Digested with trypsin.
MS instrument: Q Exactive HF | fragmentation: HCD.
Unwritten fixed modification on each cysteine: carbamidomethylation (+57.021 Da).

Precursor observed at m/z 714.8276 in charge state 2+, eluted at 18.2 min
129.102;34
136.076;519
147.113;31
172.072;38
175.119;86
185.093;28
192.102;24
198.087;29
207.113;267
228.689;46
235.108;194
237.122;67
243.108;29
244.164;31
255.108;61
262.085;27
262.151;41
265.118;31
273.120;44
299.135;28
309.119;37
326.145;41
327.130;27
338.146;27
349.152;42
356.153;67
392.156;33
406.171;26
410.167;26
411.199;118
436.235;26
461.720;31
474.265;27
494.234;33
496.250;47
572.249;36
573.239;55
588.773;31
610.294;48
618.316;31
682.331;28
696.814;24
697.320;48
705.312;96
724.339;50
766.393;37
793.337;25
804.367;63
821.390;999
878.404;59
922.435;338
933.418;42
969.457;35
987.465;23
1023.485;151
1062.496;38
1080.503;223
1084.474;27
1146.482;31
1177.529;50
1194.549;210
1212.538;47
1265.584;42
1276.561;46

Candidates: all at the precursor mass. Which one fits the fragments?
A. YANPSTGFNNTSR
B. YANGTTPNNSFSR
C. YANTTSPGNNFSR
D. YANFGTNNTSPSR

B
b and y ion matches: 7 for A, 18 for B, 8 for C and 7 for D.

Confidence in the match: 0.99
Labelled peaks: 136.076 [Y immonium] | 172.072 [internal NG] | 175.119 [y1] | 207.113 [a2] | 235.108 [b2] | 243.108 [internal ANG] | 255.108 [internal NGT-H2O] | 262.151 [y2] | 273.120 [internal NGT] | 326.145 [internal PNN] | 349.152 [b3] | 406.171 [b4] | 411.199 [y7(2+)] | 461.720 [y8(2+)] | 496.250 [y4] | 588.773 [y11-H2O(2+)] | 610.294 [y5] | 705.312 [b7] | 724.339 [y6] | 804.367 [y7-NH3] | 821.390 [y7] | 922.435 [y8] | 933.418 [b9] | 1023.485 [y9] | 1062.496 [y10-H2O] | 1080.503 [y10] | 1177.529 [y11-NH3] | 1194.549 [y11] | 1265.584 [y12]